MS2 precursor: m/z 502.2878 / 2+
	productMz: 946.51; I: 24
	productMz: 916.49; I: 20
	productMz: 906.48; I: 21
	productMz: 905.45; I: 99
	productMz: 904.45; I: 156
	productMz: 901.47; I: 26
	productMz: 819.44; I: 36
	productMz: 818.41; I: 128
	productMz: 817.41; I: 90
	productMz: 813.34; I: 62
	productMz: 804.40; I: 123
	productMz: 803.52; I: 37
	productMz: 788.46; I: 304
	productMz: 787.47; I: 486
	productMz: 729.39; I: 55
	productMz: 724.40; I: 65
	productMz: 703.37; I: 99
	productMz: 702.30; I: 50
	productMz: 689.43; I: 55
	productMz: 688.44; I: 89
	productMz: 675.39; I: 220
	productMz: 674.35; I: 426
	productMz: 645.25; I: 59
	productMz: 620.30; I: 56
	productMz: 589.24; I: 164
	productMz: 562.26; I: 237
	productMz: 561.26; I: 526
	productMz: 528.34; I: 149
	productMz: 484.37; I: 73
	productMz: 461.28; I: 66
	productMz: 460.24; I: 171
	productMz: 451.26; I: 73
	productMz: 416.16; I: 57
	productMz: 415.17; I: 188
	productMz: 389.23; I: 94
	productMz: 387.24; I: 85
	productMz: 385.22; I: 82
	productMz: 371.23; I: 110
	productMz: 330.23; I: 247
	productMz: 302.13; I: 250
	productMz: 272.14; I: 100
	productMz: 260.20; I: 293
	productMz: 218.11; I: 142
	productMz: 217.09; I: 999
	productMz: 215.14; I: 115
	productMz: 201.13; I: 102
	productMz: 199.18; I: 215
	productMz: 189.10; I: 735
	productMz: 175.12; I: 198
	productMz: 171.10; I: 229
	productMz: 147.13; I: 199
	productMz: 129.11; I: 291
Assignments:
147.13 y1
260.20 y2
389.23 y3
460.24 y4
561.26 y5
674.35 y6
787.47 y7
916.49 y8
217.09 b2
330.23 b3
129.11 y1-H2O
371.23 y3-H2O
199.18 b2-H2O
189.10 a2
302.13 a3
461.28 y4 isotope
562.26 y5 isotope
675.39 y6 isotope
788.46 y7 isotope
Sequence: SELLTAELK
Confidence: very strong
Modifications: none | Molecular formula: C44H78N10O16 | Calculated mass: 1002.5597 Da | Precursor error: +1.3 ppm | Share of listed intensity explained: 66% | Bond coverage: 8 of 8

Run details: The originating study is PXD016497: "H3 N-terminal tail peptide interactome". Organism(s): Xenopus laevis. The sample: material: egg extract; extract: biotinylated H3.3 N-terminal tail peptide pull-down, streptavidin beads. The protease used was trypsin. Instrument: Orbitrap Fusion; fragmentation: HCD. Fragment masses are of low resolution, good to about 0.5 m/z.